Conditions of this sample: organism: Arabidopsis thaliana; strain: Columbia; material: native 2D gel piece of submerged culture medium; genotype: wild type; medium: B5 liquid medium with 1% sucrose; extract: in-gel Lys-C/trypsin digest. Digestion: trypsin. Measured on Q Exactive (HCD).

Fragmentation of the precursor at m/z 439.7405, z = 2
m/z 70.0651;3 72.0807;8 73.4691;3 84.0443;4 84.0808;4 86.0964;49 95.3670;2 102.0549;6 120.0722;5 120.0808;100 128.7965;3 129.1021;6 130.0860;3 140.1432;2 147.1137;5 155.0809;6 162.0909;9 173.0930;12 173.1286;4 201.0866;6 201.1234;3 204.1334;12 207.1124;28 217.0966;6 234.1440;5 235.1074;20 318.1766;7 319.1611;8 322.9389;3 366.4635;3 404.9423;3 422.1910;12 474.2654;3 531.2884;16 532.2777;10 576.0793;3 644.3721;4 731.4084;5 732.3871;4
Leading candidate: FSLGGVNGK (0.99)
Monoisotopic mass: 877.4658 Da
Mass error: +0.8 ppm
Intensity explained: 72%
Cleavages seen: 7 of 8
Neutral mass: 877.466 Da
Marked peaks:
m/z 70.0651;3(n/a) 72.0807;8(imm V) 73.4691;3(n/a) 84.0443;4(n/a) 84.0808;4(imm K-NH3) 86.0964;49(imm L/I) 95.3670;2(n/a) 102.0549;6(n/a) 120.0722;5(n/a) 120.0808;100(imm F) 128.7965;3(n/a) 129.1021;6(y1-H2O) 130.0860;3(y1-NH3) 140.1432;2(n/a) 147.1137;5(y1) 155.0809;6(n/a) 162.0909;9(n/a) 173.0930;12(n/a) 173.1286;4(internal SL-CO) 201.0866;6(n/a) 201.1234;3(internal SL) 204.1334;12(y2) 207.1124;28(a2) 217.0966;6(b2-H2O) 234.1440;5(n/a) 235.1074;20(b2) 318.1766;7(y3) 319.1611;8(n/a) 322.9389;3(n/a) 366.4635;3(n/a) 404.9423;3(n/a) 422.1910;12(n/a) 474.2654;3(y5) 531.2884;16(y6) 532.2777;10(n/a) 576.0793;3(n/a) 644.3721;4(y7) 731.4084;5(y8) 732.3871;4(n/a)